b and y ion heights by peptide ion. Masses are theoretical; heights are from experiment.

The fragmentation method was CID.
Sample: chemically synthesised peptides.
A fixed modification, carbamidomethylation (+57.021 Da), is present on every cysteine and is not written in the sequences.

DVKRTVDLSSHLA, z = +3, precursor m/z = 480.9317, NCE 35
619.83 ... 999 [b11²⁺], 471.75 ... 719 [y9²⁺], 676.37 ... 677 [b12²⁺], 407.72 ... 333 [b7²⁺],
613.85 ... 332 [y11²⁺], 427.23 ... 271 [y4], 464.27 ... 264 [b8²⁺], 627.35 ... 191 [y6],
350.21 ... 102 [b6²⁺], 549.80 ... 101 [y10²⁺], 514.26 ... 94 [y5], 742.37 ... 82 [y7],
203.14 ... 82 [y2], 421.22 ... 62 [y8²⁺], 499.30 ... 57 [b4], 551.30 ... 45 [b10²⁺],
215.10 ... 44 [b2], 343.20 ... 40 [b3], 814.44 ... 38 [b7], 600.35 ... 35 [b5],
699.41 ... 27 [b6], 340.20 ... 20 [y3], 250.15 ... 16 [b4²⁺], 314.18 ... 15 [y6²⁺],
841.44 ... 11 [y8], 1101.59 ... 8 [b10], 172.10 ... 5 [b3²⁺], 214.12 ... 5 [y4²⁺],
942.49 ... 3 [y9]

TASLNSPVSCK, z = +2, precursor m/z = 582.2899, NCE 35
574.28 ... 999 [b6], 791.37 ... 975 [y7], 496.25 ... 761 [y9²⁺], 991.49 ... 728 [y9],
677.33 ... 700 [y6], 590.30 ... 532 [y5], 394.18 ... 511 [y3], 487.25 ... 486 [b5],
904.46 ... 215 [y8], 770.40 ... 140 [b8], 307.14 ... 105 [y2], 373.21 ... 97 [b4],
260.12 ... 95 [b3], 173.09 ... 86 [b2], 1017.47 ... 65 [b10], 452.73 ... 55 [y8²⁺],
857.44 ... 44 [b9], 493.24 ... 29 [y4], 396.19 ... 23 [y7²⁺], 671.34 ... 9 [b7],
1062.52 ... 9 [y10], 339.17 ... 2 [y6²⁺], 295.65 ... 2 [y5²⁺]

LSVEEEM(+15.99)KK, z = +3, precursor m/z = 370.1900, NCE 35
454.72 ... 999 [y7²⁺], 498.24 ... 856 [y8²⁺], 201.12 ... 113 [b2], 405.19 ... 61 [y6²⁺],
340.67 ... 33 [y5²⁺], 211.63 ... 23 [y3²⁺], 276.15 ... 15 [y4²⁺], 680.33 ... 14 [y5],
809.37 ... 8 [y6], 429.23 ... 5 [b4], 138.11 ... 4 [y2²⁺], 481.73 ... 4 [b8²⁺],
551.29 ... 4 [y4], 147.11 ... 3 [y1], 300.19 ... 3 [b3], 558.28 ... 3 [b5],
687.32 ... 1 [b6], 275.21 ... 1 [y2], 834.35 ... 1 [b7]

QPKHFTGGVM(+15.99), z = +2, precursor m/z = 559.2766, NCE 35
952.50 ... 999 [b9], 398.71 ... 703 [b7²⁺], 166.05 ... 656 [y1], 495.25 ... 640 [y9²⁺],
480.21 ... 481 [y5], 446.72 ... 416 [y8²⁺], 379.16 ... 284 [y4], 764.34 ... 276 [y7],
627.28 ... 195 [y6], 322.14 ... 154 [y3], 265.12 ... 142 [y2], 226.12 ... 139 [b2],
491.27 ... 106 [b4], 892.43 ... 99 [y8], 427.22 ... 81 [b8²⁺], 638.34 ... 77 [b5],
739.39 ... 60 [b6], 370.20 ... 57 [b6²⁺], 354.21 ... 48 [b3], 796.41 ... 31 [b7],
853.43 ... 18 [b8]

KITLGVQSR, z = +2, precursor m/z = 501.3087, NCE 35
760.43 ... 999 [y7], 873.52 ... 501 [y8], 546.30 ... 427 [y5], 659.38 ... 208 [y6],
489.28 ... 166 [y4], 456.32 ... 115 [b4], 175.12 ... 87 [y1], 242.19 ... 86 [b2],
390.21 ... 79 [y3], 262.15 ... 70 [y2], 343.23 ... 55 [b3], 612.41 ... 55 [b6],
827.50 ... 39 [b8], 740.47 ... 36 [b7], 370.74 ... 21 [b7²⁺], 414.25 ... 17 [b8²⁺],
245.14 ... 16 [y4²⁺], 513.34 ... 16 [b5], 257.17 ... 10 [b5²⁺], 330.20 ... 5 [y6²⁺]

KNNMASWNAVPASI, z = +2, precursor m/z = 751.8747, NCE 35
1116.53 ... 999 [b10], 387.22 ... 679 [y4], 686.33 ... 97 [b13²⁺], 1017.46 ... 69 [b9],
486.29 ... 54 [y5], 642.81 ... 52 [b12²⁺], 559.27 ... 44 [b5], 832.38 ... 44 [b7],
946.42 ... 27 [b8], 671.37 ... 23 [y7], 944.48 ... 23 [y9], 646.30 ... 20 [b6],
857.45 ... 18 [y8], 558.77 ... 17 [b10²⁺], 1284.62 ... 15 [b12], 219.13 ... 14 [y2],
607.29 ... 11 [b11²⁺], 488.23 ... 10 [b4], 1015.52 ... 9 [y10], 557.33 ... 8 [y6],
509.23 ... 5 [b9²⁺], 290.17 ... 5 [y3], 1260.60 ... 3 [y12], 1146.56 ... 2 [y11],
357.19 ... 2 [b3], 473.71 ... 1 [b8²⁺], 243.15 ... 1 [b2], 1371.65 ... 1 [b13],
1213.58 ... 1 [b11], 1374.65 ... 1 [y13]

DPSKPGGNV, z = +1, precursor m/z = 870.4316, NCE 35
755.40 ... 999 [y8], 443.22 ... 237 [y5], 658.35 ... 100 [y7], 571.32 ... 75 [y6],
428.21 ... 30 [b4], 753.35 ... 18 [b8], 300.12 ... 16 [b3], 639.31 ... 10 [b7],
582.29 ... 3 [b6], 346.17 ... 2 [y4], 525.27 ... 2 [b5], 289.15 ... 1 [y3]

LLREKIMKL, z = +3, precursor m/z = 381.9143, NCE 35
515.83 ... 999 [y8²⁺], 506.82 ... 249 [b8²⁺], 459.28 ... 84 [y7²⁺], 391.24 ... 65 [y3],
504.32 ... 65 [y4], 252.66 ... 62 [y4²⁺], 640.41 ... 62 [b5], 320.71 ... 61 [b5²⁺],
260.20 ... 56 [y2], 316.71 ... 32 [y5²⁺], 132.10 ... 32 [y1], 512.32 ... 28 [b4],
227.18 ... 24 [b2], 884.54 ... 23 [b7], 377.25 ... 19 [b6²⁺], 442.77 ... 18 [b7²⁺],
632.42 ... 14 [y5], 753.50 ... 12 [b6], 256.66 ... 2 [b4²⁺], 761.46 ... 1 [y6],
383.28 ... 1 [b3], 192.14 ... 1 [b3²⁺], 196.12 ... 1 [y3²⁺], 381.23 ... 1 [y6²⁺],
917.56 ... 1 [y7]

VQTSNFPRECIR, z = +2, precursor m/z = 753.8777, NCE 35
448.23 ... 999 [y3], 1332.64 ... 874 [b11], 1059.52 ... 857 [b9], 589.79 ... 668 [y9²⁺],
640.31 ... 636 [y10²⁺], 577.28 ... 632 [y4], 1219.55 ... 531 [b10], 733.38 ... 504 [y5],
830.43 ... 502 [y6], 489.25 ... 483 [y7²⁺], 704.34 ... 425 [y11²⁺], 930.48 ... 343 [b8],
677.33 ... 304 [b6], 415.72 ... 242 [y6²⁺], 546.27 ... 234 [y8²⁺], 610.28 ... 221 [b10²⁺],
1279.62 ... 196 [y10], 228.13 ... 188 [b2], 416.21 ... 166 [b4], 530.26 ... 105 [b5],
530.26 ... 105 [b9²⁺], 329.18 ... 103 [b3], 977.50 ... 101 [y7], 288.20 ... 83 [y2],
1091.54 ... 67 [y8], 1178.57 ... 54 [y9], 774.38 ... 16 [b7], 1407.68 ... 12 [y11]

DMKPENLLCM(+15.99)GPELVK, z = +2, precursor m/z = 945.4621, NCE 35
887.95 ... 999 [y15²⁺], 822.43 ... 103 [y14²⁺], 822.88 ... 103 [b14²⁺], 1743.81 ... 85 [b15],
1101.51 ... 78 [b9], 872.41 ... 67 [b15²⁺], 1515.75 ... 49 [y13], 642.38 ... 46 [y6],
1643.85 ... 40 [y14], 1644.74 ... 37 [b14], 1062.53 ... 31 [y9], 758.38 ... 26 [y13²⁺],
624.77 ... 24 [b10²⁺], 789.42 ... 24 [y7], 645.33 ... 22 [y11²⁺], 653.29 ... 19 [b11²⁺],
715.31 ... 19 [b6], 601.27 ... 14 [b5], 828.39 ... 14 [b7], 766.33 ... 13 [b13²⁺],
701.81 ... 13 [b12²⁺], 472.22 ... 12 [b4], 551.26 ... 11 [b9²⁺], 588.31 ... 10 [y10²⁺],
475.23 ... 9 [y8²⁺], 585.36 ... 8 [y5], 471.24 ... 7 [b8²⁺], 375.17 ... 5 [b3],
1418.70 ... 5 [y12], 1248.54 ... 5 [b10], 531.77 ... 4 [y9²⁺], 488.31 ... 3 [y4],
359.27 ... 3 [y3], 1289.66 ... 3 [y11], 1175.62 ... 2 [y10], 949.45 ... 2 [y8],
1305.56 ... 2 [b11], 1402.62 ... 1 [b12]

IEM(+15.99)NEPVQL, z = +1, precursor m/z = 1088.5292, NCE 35
957.43 ... 999 [b8], 829.38 ... 842 [b7], 456.28 ... 731 [y4], 633.25 ... 574 [b5],
846.40 ... 194 [y7], 699.37 ... 104 [y6], 585.32 ... 76 [y5], 975.45 ... 56 [y8],
730.31 ... 49 [b6], 504.21 ... 45 [b4], 390.17 ... 9 [b3], 359.23 ... 5 [y3]